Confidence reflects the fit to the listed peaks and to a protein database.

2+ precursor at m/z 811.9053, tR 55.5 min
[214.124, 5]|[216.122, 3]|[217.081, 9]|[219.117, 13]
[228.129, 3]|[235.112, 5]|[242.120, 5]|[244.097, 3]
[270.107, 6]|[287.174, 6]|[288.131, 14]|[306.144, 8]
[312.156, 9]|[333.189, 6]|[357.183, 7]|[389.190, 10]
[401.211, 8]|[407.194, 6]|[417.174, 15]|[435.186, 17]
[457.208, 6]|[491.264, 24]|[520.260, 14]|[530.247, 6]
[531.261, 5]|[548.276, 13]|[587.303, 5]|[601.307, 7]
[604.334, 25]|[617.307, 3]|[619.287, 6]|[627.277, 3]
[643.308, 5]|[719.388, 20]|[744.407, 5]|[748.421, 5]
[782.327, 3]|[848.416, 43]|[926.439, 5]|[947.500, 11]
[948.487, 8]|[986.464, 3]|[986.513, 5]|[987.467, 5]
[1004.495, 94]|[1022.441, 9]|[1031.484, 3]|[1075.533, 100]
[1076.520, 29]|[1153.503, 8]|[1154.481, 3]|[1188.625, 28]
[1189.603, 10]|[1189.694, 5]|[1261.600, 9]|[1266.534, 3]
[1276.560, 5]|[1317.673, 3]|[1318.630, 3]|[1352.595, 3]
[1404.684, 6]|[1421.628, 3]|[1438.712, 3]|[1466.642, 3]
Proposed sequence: FASEIAGVEDLGTTGR
Match confidence: 99%
Calculated monoisotopic mass: 1621.7948 Da; Precursor mass error: +0.8 ppm; Intensity explained: 59%; Bond coverage: 9 of 15; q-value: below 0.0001; Observed mass: 1621.796 Da; Order not shown by the fragments: F1-A2, G7-V8, E9-D10, G12-T13, T14-R16
Marked peaks:
| m/z | ion |
|---|---|
| 1075.53 | y11 |
| 1004.50 | y10 |
| 848.42 | y8 |
| 1188.63 | y12 |
| 604.33 | y6 |
| 491.26 | y5 |
| 435.19 | b4 |
| 417.17 | b4-H2O |
| 288.13 | b3-H2O |
| 548.28 | b5 |
| 217.08 | int. SE |
| 306.14 | b3 |
| 601.31 | b6-H2O |
| 1404.68 | y14 |
| 333.19 | y3 |
| 407.19 | a4 |
| 587.30 | y6-NH3 |
| 987.47 | y10-NH3 |
| 1317.67 | y13 |

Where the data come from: The sample under study is from Oncorhynchus mykiss. Sample details: material: posterior intestinal mucosa; treatment: Yersinia ruckeri biotype 2 (A7959-11) bath exposure; time: 3 days post exposure; extract: FASP tryptic digest. Protein cleavage by trypsin. The data come from TripleTOF 5600.